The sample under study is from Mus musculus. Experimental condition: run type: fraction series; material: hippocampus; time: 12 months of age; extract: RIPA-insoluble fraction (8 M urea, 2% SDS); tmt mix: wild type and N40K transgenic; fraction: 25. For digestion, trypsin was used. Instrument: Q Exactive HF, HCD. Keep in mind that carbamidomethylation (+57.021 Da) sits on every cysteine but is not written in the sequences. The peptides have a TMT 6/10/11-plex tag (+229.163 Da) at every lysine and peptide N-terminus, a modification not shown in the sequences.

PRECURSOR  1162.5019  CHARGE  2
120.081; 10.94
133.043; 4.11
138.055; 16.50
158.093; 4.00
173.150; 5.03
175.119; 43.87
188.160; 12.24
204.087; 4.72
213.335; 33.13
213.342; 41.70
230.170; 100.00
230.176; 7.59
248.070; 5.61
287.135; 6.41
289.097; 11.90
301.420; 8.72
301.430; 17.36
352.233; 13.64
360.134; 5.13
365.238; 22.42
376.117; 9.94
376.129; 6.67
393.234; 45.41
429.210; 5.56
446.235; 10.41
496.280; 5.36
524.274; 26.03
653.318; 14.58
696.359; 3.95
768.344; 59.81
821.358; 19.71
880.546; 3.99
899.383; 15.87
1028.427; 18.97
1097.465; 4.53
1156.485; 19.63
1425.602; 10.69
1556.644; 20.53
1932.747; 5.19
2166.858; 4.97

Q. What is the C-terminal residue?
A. R, that is, arginine.

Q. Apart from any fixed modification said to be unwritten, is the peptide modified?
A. No modifications to list.

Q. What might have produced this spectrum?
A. YMEDMEQAFESCQAAER 0.99

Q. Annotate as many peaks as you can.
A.
mz,ion
175.119,y1+
446.235,y4+
821.358,y7+
1097.465,y9+
1425.602,y12+
1556.644,y13+
393.234,b1+
524.274,b2+
653.318,b3+
768.344,b4+
899.383,b5+
1028.427,b6+
1156.485,b7+
158.093,y1-NH3+
287.135,y2-NH3+
429.210,y4-NH3+
365.238,a1+
496.280,a2+
248.070,int SC
289.097,int CQ
360.134,int CQA
376.117,int MED
376.129,int SCQ
120.081,immonium F
133.043,immonium C(cam)
230.170,intact tag

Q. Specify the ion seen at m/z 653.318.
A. The ion observed at m/z 653.318 is b3+. It represents the first 3 residues (YME), charge 1+.

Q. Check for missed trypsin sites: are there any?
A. No.

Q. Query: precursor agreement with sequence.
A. Error in ppm: +5.8 (calculated m/z 1162.4952).